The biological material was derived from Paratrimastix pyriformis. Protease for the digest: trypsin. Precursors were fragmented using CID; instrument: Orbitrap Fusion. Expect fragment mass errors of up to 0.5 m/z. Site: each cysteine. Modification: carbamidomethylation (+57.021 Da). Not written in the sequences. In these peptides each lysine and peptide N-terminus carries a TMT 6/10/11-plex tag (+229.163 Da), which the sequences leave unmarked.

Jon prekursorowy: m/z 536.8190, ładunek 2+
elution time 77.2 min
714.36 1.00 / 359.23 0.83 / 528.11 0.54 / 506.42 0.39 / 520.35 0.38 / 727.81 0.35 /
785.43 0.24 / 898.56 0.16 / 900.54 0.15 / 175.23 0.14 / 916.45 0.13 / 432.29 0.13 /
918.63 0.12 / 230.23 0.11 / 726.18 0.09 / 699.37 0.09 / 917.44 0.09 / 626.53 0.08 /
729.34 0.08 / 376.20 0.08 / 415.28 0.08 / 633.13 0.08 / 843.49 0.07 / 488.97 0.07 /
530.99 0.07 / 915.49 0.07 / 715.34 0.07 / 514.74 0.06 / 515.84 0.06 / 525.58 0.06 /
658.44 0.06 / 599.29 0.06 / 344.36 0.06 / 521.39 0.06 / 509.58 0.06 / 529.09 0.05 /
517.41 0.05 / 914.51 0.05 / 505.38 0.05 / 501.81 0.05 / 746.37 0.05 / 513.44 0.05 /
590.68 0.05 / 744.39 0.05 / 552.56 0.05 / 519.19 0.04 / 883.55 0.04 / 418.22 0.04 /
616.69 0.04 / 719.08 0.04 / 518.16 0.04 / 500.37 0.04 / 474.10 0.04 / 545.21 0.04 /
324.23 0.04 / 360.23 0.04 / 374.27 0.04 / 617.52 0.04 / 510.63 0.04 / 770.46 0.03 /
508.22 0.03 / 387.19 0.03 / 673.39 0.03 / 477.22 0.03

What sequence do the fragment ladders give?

Taking the precursor at m/z 536.8190 with its charge of 2+, we get a neutral mass of 1071.623 Da.

The y-ion series, read from the C-terminus, with a start of 19.018 (water plus a proton):
y1 175.23: +156.21 = R
y3 359.23: +184.00 = possibly A + L/I, or P + S
y ion 545.21: +185.98 = possibly W, or A + D, or E + G, or S + V
y ion 658.44: +113.23 = L/I
y ion 729.34: +70.90 = A
MH+ - last y ion: 343.29 = N with the terminal +229.16

b ladder from the N-terminus, baseline proton = 1.007:
b2 415.28: +414.27 = possibly A + N, or G + Q, after taking off the terminal +229.16
b4 599.29: +184.01 = possibly A + L/I, or P + S
b5 714.36: +115.07 = D
b6 785.43: +71.07 = A
b7 898.56: +113.13 = L/I
Mass difference, last b ion to MH+ minus H2O: 156.06 = R

Given the precursor mass, the b ion at 599.29 and the y ion at 545.21 break bonds that are 70.86 apart: A

Answer: the peptide is NALADALR, with calculated mass 1071.624 Da. Telling L from I takes more than these masses.

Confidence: very high, 99%
Identified fragments:
175.23	y1
359.23	y3
360.23	y3 M+1
387.19	a2
415.28	b2
500.37	a3
528.11	parent-H2O²⁺
545.21	y5
599.29	b4
658.44	y6
714.36	b5
715.34	b5 M+1
729.34	y7
785.43	b6
898.56	b7